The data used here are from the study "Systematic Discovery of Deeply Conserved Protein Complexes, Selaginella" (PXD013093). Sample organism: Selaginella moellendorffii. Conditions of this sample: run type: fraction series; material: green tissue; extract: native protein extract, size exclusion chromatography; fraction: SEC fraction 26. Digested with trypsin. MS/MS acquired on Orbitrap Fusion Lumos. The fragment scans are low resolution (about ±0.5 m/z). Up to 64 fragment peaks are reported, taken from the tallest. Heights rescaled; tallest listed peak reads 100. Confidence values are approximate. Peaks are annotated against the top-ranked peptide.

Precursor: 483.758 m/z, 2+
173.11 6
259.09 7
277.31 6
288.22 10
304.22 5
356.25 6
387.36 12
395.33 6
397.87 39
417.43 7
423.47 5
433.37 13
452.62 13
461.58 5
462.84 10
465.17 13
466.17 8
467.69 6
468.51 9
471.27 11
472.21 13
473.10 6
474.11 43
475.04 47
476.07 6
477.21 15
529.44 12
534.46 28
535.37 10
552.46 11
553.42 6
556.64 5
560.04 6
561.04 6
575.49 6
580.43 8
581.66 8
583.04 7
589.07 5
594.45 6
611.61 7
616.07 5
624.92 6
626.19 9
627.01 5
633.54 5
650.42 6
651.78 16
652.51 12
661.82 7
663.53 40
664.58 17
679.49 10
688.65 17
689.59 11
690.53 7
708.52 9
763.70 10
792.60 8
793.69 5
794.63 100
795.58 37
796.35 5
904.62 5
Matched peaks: 288.22 -> y2 +IR; 387.36 -> y3 +V; 534.46 -> y4 +F; 663.53 -> y5 +E; 794.63 -> y6 +M; 397.87 -> y6²⁺; 173.11 -> b2 +TA; 304.22 -> b3 +M; 433.37 -> b4 +E; 580.43 -> b5 +F; 679.49 -> b6 +V; 792.60 -> b7 +I; 475.04 -> p-H2O²⁺; 535.37 -> y4 13C; 664.58 -> y5 13C; 793.69 -> b7 13C; 795.58 -> y6 13C
First choice: TAMEFVIR, near certain
Mods: none; Theoretical neutral mass: 965.5004 Da; Bond coverage: 6 of 7; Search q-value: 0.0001; Measured neutral mass: 965.501 Da; Residues whose order the peaks leave open: T1-A2